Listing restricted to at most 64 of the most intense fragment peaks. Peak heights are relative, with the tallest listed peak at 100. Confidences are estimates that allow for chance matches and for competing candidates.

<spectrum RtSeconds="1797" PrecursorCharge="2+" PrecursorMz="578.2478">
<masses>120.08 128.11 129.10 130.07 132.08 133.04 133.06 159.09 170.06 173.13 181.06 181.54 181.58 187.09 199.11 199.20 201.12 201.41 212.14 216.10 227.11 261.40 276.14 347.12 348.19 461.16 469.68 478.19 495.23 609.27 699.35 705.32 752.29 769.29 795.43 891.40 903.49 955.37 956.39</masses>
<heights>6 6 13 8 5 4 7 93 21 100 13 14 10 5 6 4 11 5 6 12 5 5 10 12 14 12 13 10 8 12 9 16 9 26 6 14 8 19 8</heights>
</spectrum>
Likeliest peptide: SIWC[Carbamidomethyl]NM[Oxidation]KSN
Reliability: 0.99
Chemical formula: C47H74N14O16S2
Calculated mass: 1154.4849 Da
Explained intensity: 57%
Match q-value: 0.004
Protein: Mammaglobin-B (SCGB2A1, O75556)
Location: 87-95
Species: Homo sapiens
Residues whose order the peaks leave open: S1-I2, K7-S8
Fragment assignments:
133.06	y(1) +N
348.19	y(3) +KS
495.23	y(4) +M[Oxidation]
609.27	y(5) +N
769.29	y(6) +C[Carbamidomethyl]
955.37	y(7) +W
478.19	y(7)++
201.12	b(2) +SI
469.68	y(7)-NH3++
173.13	a(2)
276.14	int. M[Oxidation]K
159.09	Imm-W

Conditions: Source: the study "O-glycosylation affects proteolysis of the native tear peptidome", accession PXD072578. The sample was prepared from Homo sapiens. Sample details: material: tear fluid; extract: endogenous peptides (10 kDa filtrate). The spectra come from peptides that were not subjected to protease digestion. Recorded with HCD fragmentation (instrument: Orbitrap Eclipse).